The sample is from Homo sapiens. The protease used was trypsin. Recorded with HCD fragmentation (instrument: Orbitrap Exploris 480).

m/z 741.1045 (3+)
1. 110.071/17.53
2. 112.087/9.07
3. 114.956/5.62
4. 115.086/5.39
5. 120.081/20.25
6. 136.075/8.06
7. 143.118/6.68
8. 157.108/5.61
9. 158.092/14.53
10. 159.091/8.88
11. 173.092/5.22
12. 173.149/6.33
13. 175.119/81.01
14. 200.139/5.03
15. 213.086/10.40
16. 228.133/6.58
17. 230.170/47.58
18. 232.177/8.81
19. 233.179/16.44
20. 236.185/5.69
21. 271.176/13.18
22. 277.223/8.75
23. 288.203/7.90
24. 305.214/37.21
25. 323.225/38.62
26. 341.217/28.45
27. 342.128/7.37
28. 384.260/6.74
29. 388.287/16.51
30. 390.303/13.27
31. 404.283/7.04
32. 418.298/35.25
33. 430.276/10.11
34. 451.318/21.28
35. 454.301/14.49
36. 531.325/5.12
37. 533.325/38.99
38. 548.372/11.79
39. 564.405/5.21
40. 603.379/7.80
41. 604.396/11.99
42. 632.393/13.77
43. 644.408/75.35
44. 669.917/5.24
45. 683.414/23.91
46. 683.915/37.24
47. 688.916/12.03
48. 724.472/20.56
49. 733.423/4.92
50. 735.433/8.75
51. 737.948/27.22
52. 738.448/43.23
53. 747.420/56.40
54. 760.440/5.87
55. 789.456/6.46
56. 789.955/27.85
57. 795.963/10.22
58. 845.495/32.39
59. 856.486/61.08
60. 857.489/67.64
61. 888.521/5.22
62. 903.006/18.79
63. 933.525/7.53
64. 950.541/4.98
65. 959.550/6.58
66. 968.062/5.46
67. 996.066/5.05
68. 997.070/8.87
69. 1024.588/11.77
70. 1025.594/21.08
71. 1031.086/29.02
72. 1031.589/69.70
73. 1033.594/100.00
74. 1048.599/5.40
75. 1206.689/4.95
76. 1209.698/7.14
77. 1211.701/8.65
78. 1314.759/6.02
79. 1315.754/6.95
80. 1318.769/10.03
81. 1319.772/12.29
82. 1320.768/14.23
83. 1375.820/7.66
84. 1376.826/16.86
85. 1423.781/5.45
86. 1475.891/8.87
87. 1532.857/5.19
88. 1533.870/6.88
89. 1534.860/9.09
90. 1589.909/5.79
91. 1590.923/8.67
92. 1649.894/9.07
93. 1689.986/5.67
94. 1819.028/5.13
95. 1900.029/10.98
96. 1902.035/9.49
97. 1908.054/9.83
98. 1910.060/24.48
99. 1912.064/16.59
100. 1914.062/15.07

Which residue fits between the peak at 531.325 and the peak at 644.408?
The two peaks differ by 113.083; this matches leucine or isoleucine (L/I), residue mass 113.084.

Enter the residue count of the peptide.
Number of residues: 15.

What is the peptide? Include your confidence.
(+304.21)-IDVDVSK(+304.21)PDLTAALR, probability 99%

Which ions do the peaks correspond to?
112.087 → Imm-R-NH3
157.108 → y1-H2O
158.092 → y1-NH3
175.119 → y1
271.176 → y2-NH3
288.203 → y2
305.214 → cleaved tag
390.303 → a1
418.298 → b1
430.276 → y4
531.325 → y5
533.325 → b2
604.396 → a3
632.393 → b3
644.408 → y6
683.414 → b7^2
683.915 → b7^2 13C
735.433 → prec-NH3^3
737.948 → y11^2
738.448 → y11^2 13C
747.420 → b4
789.456 → b9^2
856.486 → y8
933.525 → b6
1375.820 → y10
1589.909 → y12
1590.923 → y12 13C

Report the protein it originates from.
Vimentin (VIM, P08670), residues 256 to 270.

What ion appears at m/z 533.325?
m/z: 533.325 | Ion: b2 | Description: the first 2 residues (ID), charge 1+

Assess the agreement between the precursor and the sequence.
m/z (calc) = 741.1064; error = -2.6 ppm.